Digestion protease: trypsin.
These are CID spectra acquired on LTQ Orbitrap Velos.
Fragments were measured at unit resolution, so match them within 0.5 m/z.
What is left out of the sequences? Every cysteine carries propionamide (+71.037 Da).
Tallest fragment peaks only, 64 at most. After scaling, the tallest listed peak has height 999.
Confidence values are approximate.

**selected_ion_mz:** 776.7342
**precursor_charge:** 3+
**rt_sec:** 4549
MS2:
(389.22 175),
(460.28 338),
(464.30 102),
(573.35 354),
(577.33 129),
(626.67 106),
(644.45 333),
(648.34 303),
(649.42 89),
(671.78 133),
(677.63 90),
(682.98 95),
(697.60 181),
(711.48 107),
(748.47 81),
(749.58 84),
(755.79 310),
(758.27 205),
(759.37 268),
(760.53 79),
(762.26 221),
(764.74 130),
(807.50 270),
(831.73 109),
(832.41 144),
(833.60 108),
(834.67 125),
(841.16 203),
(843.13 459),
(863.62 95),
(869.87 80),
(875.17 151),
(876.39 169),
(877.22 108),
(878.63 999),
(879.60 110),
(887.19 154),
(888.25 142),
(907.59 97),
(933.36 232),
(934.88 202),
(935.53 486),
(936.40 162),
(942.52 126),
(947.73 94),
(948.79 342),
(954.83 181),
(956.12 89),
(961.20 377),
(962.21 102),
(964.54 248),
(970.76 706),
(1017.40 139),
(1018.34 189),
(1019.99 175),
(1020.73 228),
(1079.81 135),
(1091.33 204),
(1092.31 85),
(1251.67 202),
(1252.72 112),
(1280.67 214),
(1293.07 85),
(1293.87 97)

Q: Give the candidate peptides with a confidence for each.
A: EVGFFSIGTNDLIQYALAVDR, 99%

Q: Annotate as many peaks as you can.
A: 389.22 -> y3, 460.28 -> y4, 573.35 -> y5, 644.45 -> y6, 697.60 -> b13^2+, 807.50 -> y7, 831.73 -> y15^2+, 843.13 -> b15^2+, 875.17 -> y16^2+, 878.63 -> b16^2+, 935.53 -> y8, 936.40 -> y8 isotope, 948.79 -> y17^2+, 970.76 -> b18^2+, 1019.99 -> b19^2+, 1280.67 -> b12